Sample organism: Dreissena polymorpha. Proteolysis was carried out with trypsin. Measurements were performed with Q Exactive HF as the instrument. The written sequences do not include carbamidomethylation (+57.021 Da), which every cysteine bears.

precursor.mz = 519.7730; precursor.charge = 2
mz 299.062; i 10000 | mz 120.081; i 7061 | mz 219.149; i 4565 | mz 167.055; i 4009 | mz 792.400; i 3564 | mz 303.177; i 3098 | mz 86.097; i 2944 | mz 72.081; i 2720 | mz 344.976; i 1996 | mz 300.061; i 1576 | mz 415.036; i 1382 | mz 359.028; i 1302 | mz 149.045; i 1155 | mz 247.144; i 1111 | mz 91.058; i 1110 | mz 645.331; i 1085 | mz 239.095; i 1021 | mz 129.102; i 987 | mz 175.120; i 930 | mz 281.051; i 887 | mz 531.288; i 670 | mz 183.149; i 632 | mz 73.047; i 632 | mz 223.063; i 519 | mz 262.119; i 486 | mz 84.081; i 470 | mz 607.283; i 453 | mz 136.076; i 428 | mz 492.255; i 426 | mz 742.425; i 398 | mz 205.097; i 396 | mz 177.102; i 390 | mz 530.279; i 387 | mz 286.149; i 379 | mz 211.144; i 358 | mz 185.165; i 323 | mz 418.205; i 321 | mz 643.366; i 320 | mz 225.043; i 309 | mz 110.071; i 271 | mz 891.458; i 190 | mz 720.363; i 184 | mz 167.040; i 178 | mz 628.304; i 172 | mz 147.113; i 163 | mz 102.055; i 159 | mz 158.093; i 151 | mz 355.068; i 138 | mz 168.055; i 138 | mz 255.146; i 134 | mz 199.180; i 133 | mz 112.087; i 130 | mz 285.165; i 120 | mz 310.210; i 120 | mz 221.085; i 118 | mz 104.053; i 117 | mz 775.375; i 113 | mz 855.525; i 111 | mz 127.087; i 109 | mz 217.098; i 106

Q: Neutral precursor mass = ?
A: Computed: 1037.531 Da. Method: (m/z − 1.00728) × 2.

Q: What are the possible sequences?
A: FVFNLDQR, 0.99

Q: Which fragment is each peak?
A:
175.120,y1
303.177,y2
418.205,y3
531.288,y4
645.331,y5
792.400,y6
247.144,b2
158.093,y1-17
285.165,y2-18
286.149,y2-17
628.304,y5-17
775.375,y6-17
219.149,a2
262.119,FN internal
72.081,imm V
86.097,imm L/I
112.087,imm R-17
120.081,imm F

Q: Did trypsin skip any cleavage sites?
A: Missed cleavages: none.

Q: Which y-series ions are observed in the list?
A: y1, y2, y3, y4, y5 and y6.

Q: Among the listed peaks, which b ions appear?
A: b2.

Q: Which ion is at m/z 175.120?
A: The ion at m/z 175.120 is y1, corresponding to the last residue (R), charge 1+.